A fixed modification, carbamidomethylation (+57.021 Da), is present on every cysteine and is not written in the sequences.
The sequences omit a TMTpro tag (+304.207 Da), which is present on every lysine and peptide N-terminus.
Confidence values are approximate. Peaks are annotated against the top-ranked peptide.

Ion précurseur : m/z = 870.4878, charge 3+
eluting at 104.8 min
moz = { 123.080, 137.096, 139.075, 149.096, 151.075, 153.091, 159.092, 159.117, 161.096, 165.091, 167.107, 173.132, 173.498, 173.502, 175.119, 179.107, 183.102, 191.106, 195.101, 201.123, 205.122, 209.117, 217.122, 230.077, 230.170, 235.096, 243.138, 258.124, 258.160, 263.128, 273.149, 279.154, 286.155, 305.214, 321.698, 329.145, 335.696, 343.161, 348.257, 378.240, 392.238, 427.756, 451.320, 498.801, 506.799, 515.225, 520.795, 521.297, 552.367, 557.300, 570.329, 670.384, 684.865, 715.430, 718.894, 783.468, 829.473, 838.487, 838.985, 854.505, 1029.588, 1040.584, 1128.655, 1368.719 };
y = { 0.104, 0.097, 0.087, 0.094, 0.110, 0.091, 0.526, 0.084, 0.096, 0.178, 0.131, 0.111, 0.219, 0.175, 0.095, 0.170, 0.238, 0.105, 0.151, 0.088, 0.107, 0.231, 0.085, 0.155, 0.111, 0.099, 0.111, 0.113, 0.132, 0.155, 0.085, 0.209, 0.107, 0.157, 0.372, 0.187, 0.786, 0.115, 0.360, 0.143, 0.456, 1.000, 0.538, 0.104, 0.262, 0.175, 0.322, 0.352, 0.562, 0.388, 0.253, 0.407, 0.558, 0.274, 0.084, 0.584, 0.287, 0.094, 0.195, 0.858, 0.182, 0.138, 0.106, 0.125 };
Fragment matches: 451.32 = y1 | 552.37 = y2 | 715.43 = y3 | 829.47 = y4 | 1029.59 = y6 | 1128.66 = y7 | 557.30 = b2 | 279.15 = b2^2 | 670.38 = b3 | 335.70 = b3^2 | 783.47 = b4 | 392.24 = b4^2 | 854.51 = b5 | 427.76 = b5^2 | 1040.58 = b6 | 520.80 = b6^2 | 570.33 = b7^2 | 1368.72 = b9 | 684.87 = b9^2 | 201.12 = internal SL | 230.08 = internal ND | 258.12 = internal AW | 258.16 = internal WV-CO | 286.16 = internal WV | 329.15 = internal VND | 343.16 = internal NDI | 515.23 = internal WVND | 159.09 = Imm-W | 305.21 = tag ion | 521.30 = b6^2 13C
Assignment: HDIIAWVNDIVSLNYTK
Est. probability: 0.99
Modifications: only the fixed ones
Formula: C108[13C]14H191N25[15N]4O33
Theoretical neutral mass: 2608.4510 Da
Cleavages seen: 13 of 16
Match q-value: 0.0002
Neutral mass: 2608.442 Da
Residues whose order the peaks leave open: H1-D2, N8-D9, S12-L13

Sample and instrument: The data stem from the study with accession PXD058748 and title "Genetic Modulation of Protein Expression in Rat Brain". The sample analysed here came from Rattus norvegicus. Experimental condition: material: whole brain. The digest was prepared with trypsin. Spectra from Orbitrap Fusion, fragmentation method HCD.